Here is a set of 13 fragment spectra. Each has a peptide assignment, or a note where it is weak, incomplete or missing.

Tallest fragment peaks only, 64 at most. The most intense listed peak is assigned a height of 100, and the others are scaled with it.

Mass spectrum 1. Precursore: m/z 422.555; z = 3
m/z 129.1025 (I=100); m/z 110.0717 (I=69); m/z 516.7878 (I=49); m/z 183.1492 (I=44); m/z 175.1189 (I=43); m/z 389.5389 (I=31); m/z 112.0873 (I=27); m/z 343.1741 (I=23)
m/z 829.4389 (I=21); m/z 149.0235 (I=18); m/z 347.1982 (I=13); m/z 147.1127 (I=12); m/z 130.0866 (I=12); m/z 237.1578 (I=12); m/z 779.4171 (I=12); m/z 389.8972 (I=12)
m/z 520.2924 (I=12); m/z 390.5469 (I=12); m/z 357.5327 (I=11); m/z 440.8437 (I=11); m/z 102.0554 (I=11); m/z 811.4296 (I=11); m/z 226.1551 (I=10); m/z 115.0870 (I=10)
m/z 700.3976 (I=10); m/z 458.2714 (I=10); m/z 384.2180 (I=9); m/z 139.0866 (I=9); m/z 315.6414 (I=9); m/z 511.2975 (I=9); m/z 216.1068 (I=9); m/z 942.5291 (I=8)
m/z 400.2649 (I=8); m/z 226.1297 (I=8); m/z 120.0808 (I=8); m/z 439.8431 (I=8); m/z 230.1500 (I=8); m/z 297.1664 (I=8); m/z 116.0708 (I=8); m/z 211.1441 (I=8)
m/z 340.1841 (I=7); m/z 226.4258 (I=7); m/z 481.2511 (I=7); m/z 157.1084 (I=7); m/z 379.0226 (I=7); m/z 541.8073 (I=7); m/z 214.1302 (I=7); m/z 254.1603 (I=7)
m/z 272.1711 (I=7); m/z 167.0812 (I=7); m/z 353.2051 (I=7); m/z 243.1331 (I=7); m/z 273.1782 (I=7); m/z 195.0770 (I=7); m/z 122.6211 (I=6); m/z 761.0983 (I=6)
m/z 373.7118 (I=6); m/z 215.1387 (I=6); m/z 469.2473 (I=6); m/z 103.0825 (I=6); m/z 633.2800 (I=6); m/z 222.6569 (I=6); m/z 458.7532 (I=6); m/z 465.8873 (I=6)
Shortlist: {"KPIETGS[Phospho]PKTK": "85%", "KPIET[Phospho]GSPKTK": "10%"}
The peaks do not settle the modification site.
Mods: phosphorylation on S7; Cleavages seen: 3 of 10; Neutral mass: 1264.643 Da
Fragment matches, taking the likeliest candidate: 102.0554 (imm(E)), 116.0708 (y2-NH3^2+), 129.1025 (y1-H2O), 130.0866 (y1-NH3), 147.1127 (y1), 226.1297 (b4-NH3^2+), 226.1551 (b2), 230.1500 (y2-H2O), 237.1578 (y4^2+), 389.8972 (parent-H3PO4^3+), 511.2975 (b10-H3PO4^2+), 520.2924 (y10-H3PO4^2+), 700.3976 (y7-H3PO4), 829.4389 (y8-H3PO4), 942.5291 (y9-H3PO4)

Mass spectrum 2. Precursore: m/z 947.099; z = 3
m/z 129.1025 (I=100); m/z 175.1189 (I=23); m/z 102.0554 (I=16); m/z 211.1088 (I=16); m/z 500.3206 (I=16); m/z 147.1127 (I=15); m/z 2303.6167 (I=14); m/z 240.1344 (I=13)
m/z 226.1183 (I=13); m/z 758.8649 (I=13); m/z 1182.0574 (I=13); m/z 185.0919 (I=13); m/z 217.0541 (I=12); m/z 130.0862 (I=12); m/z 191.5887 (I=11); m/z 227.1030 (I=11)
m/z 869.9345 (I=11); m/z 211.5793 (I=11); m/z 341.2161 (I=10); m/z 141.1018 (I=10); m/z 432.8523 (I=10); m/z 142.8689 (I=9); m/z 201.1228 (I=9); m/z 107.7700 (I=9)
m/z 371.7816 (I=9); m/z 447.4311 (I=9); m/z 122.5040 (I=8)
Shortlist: not identified
Neutral mass: 2838.275 Da

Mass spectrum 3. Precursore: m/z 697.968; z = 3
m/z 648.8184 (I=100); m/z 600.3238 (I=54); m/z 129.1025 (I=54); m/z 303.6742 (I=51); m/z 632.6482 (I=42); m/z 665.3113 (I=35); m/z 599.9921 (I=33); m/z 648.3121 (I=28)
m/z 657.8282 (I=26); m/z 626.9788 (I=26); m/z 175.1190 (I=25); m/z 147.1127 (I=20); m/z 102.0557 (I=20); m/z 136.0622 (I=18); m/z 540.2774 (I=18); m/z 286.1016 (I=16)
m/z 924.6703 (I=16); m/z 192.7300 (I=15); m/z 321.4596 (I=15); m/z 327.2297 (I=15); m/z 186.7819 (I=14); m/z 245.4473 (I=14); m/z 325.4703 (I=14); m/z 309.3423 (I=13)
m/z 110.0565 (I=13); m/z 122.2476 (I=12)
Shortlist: no confident match
Neutral mass: 2090.882 Da

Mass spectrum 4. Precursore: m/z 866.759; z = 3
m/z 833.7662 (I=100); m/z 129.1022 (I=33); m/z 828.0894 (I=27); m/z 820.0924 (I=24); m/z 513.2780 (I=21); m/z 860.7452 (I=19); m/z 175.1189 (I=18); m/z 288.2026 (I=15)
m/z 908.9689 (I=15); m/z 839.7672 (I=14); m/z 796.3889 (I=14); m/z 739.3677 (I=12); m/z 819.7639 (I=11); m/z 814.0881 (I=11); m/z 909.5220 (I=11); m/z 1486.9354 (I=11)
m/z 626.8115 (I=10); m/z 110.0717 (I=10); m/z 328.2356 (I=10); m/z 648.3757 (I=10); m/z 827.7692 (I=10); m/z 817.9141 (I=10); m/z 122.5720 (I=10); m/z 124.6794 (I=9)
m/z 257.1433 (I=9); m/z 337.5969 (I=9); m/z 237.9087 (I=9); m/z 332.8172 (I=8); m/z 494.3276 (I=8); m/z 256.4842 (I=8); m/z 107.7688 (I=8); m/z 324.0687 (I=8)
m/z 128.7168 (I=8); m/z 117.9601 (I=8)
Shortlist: no peptide assigned
Neutral mass: 2597.255 Da

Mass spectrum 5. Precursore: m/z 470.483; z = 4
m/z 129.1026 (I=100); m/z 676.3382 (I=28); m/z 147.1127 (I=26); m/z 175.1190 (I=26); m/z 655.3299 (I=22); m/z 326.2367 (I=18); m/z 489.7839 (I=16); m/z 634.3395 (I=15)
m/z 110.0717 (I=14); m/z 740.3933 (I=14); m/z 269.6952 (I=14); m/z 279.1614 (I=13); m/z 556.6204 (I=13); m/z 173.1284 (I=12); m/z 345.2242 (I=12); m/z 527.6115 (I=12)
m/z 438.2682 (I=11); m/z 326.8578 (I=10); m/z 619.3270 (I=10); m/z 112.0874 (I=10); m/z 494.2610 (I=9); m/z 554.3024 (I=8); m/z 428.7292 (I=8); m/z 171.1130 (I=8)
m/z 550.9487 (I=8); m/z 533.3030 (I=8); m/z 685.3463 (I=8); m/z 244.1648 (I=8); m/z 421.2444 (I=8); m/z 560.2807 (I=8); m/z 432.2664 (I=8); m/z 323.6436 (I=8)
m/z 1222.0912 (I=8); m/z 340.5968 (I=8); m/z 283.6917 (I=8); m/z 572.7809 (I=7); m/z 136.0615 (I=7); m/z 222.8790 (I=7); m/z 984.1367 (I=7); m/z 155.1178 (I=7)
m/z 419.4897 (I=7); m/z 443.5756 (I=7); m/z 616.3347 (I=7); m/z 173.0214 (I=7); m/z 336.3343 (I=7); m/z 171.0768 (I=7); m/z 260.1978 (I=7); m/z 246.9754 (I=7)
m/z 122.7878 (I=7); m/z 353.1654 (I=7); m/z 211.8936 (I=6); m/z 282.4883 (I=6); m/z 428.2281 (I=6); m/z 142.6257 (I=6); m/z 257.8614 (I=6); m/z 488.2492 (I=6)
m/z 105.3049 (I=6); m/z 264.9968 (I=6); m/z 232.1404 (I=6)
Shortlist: no peptide assigned
Neutral mass: 1877.903 Da

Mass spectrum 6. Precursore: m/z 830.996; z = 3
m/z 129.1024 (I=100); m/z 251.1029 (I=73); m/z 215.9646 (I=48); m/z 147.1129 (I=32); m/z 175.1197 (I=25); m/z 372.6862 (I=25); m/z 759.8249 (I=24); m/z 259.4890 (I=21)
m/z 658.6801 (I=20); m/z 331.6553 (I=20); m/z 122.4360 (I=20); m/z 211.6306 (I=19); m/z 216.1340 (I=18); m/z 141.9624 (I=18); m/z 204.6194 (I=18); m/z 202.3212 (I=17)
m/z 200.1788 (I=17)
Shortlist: no confident match
Neutral mass: 2489.966 Da

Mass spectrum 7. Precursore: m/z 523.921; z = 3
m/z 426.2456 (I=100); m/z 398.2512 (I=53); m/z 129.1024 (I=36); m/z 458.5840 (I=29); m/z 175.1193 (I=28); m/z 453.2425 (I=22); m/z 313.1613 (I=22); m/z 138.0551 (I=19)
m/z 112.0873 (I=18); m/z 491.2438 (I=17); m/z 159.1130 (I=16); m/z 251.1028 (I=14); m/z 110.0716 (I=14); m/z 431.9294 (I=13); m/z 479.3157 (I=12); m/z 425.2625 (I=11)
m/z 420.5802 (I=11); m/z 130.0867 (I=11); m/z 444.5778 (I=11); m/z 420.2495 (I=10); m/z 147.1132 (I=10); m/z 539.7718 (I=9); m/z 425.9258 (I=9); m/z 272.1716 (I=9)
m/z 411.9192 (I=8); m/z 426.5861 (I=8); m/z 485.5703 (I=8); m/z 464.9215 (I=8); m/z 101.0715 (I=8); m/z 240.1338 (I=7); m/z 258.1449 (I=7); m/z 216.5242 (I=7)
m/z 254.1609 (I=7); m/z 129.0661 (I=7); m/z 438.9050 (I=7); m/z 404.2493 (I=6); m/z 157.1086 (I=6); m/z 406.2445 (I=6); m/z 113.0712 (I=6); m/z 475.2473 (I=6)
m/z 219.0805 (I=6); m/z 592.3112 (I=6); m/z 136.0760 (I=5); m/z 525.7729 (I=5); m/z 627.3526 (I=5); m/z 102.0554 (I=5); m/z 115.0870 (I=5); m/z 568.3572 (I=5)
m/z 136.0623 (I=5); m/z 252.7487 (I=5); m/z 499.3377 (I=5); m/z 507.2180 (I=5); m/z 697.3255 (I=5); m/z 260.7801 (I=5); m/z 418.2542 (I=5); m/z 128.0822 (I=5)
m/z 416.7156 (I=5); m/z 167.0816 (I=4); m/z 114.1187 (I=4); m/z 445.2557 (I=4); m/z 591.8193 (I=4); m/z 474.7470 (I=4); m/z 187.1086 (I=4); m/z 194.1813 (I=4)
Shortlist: unknown
Neutral mass: 1568.741 Da

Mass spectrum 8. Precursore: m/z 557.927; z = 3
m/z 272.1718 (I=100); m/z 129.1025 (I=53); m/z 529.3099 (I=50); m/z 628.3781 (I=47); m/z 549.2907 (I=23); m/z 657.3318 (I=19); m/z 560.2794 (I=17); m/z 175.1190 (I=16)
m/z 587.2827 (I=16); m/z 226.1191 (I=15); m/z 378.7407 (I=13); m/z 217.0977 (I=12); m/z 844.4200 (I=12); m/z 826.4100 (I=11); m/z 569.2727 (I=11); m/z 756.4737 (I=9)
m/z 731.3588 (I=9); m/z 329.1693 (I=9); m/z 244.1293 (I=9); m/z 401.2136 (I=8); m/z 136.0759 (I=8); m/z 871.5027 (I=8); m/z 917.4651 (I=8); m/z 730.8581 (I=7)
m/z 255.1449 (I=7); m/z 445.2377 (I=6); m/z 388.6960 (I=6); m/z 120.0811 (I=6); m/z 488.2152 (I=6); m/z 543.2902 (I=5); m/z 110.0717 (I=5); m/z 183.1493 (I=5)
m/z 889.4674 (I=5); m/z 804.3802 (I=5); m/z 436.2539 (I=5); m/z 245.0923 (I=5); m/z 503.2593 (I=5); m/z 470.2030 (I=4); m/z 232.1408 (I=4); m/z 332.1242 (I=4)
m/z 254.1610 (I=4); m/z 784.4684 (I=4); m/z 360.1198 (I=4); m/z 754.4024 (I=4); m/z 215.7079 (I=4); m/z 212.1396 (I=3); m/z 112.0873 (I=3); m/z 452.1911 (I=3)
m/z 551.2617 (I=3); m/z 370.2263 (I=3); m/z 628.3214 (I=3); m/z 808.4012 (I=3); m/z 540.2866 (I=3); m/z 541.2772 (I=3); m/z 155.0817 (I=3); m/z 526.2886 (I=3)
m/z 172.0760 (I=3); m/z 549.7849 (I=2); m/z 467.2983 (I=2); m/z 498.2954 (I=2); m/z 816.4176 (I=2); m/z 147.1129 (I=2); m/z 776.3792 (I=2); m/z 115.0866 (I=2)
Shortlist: {"LPFRGNS[Phospho]YPGAAEGR": "98%"}
Mods: phosphorylation on S7; Cleavages seen: 5 of 14; Neutral mass: 1670.759 Da
Fragment matches: 112.0873 (imm(R-NH3)), 120.0811 (imm(F)), 136.0759 (imm(Y)), 175.1190 (y1), 183.1493 (a2), 232.1408 (y2), 329.1693 (y7^2+), 503.2593 (y5), 560.2794 (y6), 657.3318 (y7), 730.8581 (y14-H3PO4^2+), 731.3588 (y14-H3PO4^2+ isotope), 754.4024 (b7-H3PO4), 917.4651 (b8-H3PO4)

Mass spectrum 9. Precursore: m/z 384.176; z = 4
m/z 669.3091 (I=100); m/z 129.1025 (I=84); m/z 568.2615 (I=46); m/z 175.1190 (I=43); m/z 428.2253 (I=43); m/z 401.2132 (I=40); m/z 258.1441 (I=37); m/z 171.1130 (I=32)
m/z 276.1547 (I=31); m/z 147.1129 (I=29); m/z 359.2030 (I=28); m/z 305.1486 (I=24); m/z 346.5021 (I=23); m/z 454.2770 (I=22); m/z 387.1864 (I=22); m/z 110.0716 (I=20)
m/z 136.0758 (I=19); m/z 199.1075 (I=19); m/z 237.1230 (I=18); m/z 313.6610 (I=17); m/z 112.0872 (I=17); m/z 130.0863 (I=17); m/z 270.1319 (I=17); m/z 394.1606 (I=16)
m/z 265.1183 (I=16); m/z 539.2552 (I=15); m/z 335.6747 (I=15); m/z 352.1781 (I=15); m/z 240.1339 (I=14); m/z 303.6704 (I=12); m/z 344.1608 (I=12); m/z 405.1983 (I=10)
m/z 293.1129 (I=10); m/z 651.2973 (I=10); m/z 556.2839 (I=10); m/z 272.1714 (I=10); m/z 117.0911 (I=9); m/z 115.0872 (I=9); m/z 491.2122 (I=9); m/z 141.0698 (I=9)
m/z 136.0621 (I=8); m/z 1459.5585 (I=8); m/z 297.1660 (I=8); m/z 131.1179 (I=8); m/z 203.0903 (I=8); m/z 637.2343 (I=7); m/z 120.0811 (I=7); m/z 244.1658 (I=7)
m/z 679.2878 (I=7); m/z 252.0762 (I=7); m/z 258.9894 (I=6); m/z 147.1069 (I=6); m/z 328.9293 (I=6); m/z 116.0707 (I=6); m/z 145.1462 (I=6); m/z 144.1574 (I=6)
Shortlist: unidentified
Neutral mass: 1532.675 Da

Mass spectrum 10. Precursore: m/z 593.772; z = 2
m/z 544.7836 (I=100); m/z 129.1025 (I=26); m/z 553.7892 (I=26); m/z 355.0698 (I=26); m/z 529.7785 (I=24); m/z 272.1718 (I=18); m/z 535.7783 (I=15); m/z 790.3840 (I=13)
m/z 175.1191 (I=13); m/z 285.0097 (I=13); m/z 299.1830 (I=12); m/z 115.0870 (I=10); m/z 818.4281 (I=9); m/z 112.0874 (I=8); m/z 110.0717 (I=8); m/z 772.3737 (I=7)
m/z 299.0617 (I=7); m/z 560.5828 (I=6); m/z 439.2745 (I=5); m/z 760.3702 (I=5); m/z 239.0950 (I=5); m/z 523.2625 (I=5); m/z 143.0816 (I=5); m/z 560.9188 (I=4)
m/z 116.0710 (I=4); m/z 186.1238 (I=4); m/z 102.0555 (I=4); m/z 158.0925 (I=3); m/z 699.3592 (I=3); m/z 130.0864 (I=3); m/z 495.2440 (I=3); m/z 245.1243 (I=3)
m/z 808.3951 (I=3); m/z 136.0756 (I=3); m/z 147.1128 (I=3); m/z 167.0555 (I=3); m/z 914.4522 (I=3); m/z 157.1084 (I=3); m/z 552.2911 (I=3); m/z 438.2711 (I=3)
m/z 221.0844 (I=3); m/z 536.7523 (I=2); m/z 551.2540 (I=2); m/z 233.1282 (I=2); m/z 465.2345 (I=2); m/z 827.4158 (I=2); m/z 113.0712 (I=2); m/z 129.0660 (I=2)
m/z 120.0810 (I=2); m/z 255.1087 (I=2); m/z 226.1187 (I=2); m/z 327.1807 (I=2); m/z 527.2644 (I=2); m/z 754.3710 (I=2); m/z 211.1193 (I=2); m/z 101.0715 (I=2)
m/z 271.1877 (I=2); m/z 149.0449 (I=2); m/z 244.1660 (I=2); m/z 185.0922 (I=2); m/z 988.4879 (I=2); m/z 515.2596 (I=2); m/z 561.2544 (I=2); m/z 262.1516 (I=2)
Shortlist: {"AARPSS[Phospho]FQSR": "60%", "AARPS[Phospho]SFQSR": "35%"}
The peaks do not settle the modification site.
Neutral mass: 1185.529 Da
Fragment matches, taking the likeliest candidate: 101.0715 (imm(Q)), 112.0874 (imm(R-NH3)), 115.0870 (a2), 120.0810 (imm(F)), 143.0816 (b2), 157.1084 (y1-H2O), 158.0925 (y1-NH3), 175.1191 (y1), 233.1282 (b5-H2O^2+), 245.1243 (y2-NH3), 262.1516 (y2), 271.1877 (a3), 299.1830 (b3), 544.7836 (parent-H3PO4^2+), 552.2911 (b6-H3PO4), 699.3592 (b7-H3PO4), 790.3840 (y7-H3PO4), 827.4158 (b8-H3PO4), 914.4522 (b9-H3PO4)

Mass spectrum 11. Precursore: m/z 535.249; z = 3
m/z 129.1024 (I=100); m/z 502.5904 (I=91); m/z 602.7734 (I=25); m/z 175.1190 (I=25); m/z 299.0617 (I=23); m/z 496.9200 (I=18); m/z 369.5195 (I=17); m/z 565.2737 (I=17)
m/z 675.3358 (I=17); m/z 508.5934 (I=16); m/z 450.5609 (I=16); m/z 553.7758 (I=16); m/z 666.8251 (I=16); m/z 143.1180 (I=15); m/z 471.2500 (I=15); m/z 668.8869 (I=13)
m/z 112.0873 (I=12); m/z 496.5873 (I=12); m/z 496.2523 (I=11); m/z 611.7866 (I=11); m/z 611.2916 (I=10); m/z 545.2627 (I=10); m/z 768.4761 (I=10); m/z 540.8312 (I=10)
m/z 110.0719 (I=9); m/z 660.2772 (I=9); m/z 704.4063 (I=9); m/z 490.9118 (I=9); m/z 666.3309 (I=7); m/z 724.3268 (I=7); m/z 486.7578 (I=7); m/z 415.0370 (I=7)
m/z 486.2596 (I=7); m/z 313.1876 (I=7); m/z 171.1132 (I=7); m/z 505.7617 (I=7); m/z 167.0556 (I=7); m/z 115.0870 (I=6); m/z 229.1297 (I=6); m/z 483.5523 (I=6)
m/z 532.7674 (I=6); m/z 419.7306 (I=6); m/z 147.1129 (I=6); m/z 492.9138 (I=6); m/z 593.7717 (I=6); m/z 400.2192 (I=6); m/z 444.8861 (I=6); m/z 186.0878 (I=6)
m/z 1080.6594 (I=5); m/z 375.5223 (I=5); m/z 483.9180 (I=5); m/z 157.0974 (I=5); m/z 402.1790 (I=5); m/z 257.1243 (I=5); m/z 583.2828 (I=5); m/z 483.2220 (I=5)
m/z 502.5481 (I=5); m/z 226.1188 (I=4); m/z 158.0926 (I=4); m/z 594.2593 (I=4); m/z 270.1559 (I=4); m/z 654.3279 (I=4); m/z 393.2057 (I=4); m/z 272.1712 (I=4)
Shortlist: {"GVKDGGRRDS[Phospho]ASYR": "95%"}
Mods: phosphorylation on S10; Cleavages seen: 6 of 13; Neutral mass: 1602.725 Da
Fragment matches: 112.0873 (imm(R-NH3)), 129.1024 (a2), 157.0974 (b2), 158.0926 (y1-NH3), 175.1190 (y1), 400.2192 (b4), 471.2500 (b9^2+), 483.2220 (y12^3+), 483.5523 (y12^3+ isotope), 496.2523 (y4), 502.5904 (parent-H3PO4^3+), 505.7617 (b10-H3PO4^2+), 553.7758 (y10-H3PO4^2+), 565.2737 (y5-H3PO4), 611.2916 (y11-H3PO4^2+), 611.7866 (y11-H3PO4^2+ isotope), 660.2772 (y11^2+), 666.3309 (b13-H3PO4^2+), 675.3358 (y12-H3PO4^2+), 724.3268 (y12^2+)

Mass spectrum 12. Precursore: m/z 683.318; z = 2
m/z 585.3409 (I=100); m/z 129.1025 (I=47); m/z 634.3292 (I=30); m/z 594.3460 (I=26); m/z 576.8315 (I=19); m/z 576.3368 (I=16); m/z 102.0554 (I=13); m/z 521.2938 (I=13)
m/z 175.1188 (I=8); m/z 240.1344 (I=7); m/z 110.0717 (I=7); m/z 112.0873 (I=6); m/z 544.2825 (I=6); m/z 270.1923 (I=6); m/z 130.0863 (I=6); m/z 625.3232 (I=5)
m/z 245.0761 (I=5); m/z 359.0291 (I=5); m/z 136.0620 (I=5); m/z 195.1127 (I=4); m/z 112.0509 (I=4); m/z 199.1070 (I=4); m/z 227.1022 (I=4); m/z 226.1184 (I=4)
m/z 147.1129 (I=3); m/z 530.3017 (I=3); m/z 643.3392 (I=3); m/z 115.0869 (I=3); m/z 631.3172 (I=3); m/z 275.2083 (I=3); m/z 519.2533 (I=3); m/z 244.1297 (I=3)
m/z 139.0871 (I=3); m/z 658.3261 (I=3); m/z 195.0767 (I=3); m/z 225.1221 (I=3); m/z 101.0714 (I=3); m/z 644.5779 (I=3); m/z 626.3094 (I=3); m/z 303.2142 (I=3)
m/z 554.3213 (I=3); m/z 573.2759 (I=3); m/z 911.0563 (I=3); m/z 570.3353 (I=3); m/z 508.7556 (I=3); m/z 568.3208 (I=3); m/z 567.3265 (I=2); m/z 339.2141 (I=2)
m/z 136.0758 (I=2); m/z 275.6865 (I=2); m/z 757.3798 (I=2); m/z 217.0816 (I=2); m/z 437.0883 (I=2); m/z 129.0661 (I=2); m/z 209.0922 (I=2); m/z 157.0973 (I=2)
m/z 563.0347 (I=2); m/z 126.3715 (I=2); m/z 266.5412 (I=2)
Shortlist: no reliable match
Neutral mass: 1364.621 Da

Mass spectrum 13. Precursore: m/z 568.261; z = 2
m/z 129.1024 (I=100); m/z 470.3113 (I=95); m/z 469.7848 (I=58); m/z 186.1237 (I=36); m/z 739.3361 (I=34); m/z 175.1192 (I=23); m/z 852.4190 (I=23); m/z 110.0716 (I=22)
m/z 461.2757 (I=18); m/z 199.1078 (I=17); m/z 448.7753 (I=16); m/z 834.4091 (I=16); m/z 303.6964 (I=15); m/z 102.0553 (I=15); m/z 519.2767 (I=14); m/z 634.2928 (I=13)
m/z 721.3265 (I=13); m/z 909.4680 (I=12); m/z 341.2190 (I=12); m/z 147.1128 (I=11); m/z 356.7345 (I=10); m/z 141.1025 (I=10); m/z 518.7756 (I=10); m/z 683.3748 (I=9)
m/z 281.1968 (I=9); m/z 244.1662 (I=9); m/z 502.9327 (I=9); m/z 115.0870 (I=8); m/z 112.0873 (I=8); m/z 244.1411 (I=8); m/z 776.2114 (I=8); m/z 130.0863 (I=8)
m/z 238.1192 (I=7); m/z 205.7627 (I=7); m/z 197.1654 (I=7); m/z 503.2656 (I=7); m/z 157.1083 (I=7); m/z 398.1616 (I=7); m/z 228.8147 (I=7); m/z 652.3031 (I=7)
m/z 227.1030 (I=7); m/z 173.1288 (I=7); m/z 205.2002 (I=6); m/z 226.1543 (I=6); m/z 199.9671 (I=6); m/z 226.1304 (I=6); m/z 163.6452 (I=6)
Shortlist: {"GKLSSSFSS[Phospho]R": "40%", "GKLSS[Phospho]SFSSR": "30%", "GKLS[Phospho]SSFSSR": "10%", "GKLSSS[Phospho]FSSR": "10%"}
The peaks do not settle the modification site.
Neutral mass: 1134.507 Da
Fragment matches, taking the likeliest candidate: 112.0873 (imm(R-NH3)), 157.1083 (y1-H2O), 175.1192 (y1), 186.1237 (b2), 244.1411 (y2-H3PO4), 281.1968 (b3-H2O), 519.2767 (parent-H3PO4^2+), 652.3031 (y6-H3PO4), 739.3361 (y7-H3PO4), 852.4190 (y8-H3PO4)

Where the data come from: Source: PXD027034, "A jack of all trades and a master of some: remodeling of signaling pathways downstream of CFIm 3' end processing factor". The sample under study is from Homo sapiens. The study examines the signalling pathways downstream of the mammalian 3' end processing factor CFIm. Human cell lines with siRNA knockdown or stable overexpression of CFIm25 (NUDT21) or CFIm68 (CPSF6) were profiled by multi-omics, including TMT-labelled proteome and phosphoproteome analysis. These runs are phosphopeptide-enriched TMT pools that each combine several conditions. Acquisition was done on Q Exactive HF.